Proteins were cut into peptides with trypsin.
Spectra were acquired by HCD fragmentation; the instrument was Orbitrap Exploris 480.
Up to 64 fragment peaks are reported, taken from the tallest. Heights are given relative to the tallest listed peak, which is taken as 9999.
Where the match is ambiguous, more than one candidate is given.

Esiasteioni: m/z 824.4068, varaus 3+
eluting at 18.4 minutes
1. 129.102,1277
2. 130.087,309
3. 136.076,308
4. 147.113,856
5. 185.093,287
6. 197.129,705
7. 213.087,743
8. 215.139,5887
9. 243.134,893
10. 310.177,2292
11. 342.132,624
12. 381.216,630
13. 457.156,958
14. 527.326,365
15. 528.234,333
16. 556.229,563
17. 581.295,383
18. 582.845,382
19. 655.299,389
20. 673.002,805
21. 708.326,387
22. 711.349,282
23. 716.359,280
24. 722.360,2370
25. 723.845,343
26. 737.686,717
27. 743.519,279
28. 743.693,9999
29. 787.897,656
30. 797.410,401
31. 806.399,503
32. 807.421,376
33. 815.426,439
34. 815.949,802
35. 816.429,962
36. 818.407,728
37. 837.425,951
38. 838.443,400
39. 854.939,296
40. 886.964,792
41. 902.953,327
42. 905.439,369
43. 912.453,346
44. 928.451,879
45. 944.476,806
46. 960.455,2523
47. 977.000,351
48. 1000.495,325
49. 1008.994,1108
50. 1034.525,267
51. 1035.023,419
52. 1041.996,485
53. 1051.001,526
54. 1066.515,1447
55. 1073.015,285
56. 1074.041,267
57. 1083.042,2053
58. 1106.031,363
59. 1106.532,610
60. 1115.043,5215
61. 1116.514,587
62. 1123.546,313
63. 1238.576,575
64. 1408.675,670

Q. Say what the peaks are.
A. y1-H2O at 129.102, y1-NH3 at 130.087, Y immonium at 136.076, y1 at 147.113, a2 at 215.139, b2 at 243.134, y2 at 310.177, internal PDE at 342.132, internal PDED at 457.156, internal PDEDV at 556.229, internal PDEDVV at 655.299, y6 at 708.326, y12^2+ at 723.845, y19^3+ at 743.693, y13^2+ at 787.897, b14^2+ at 818.407, y14^2+ at 837.425, y15^2+ at 886.964, y16^2+ at 944.476, y17-CH4SO^2+ at 977.000, y17-NH3^2+ at 1000.495, y17^2+ at 1008.994, y18^2+ at 1066.515, b19-NH3^2+ at 1073.015, y19-CH4SO^2+ at 1083.042, y19-H2O^2+ at 1106.031, y19-NH3^2+ at 1106.532, y19^2+ at 1115.043

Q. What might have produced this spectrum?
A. EIPDEDVVKIM[Oxidation]GHRQPGEDYK
Probability correct: 99%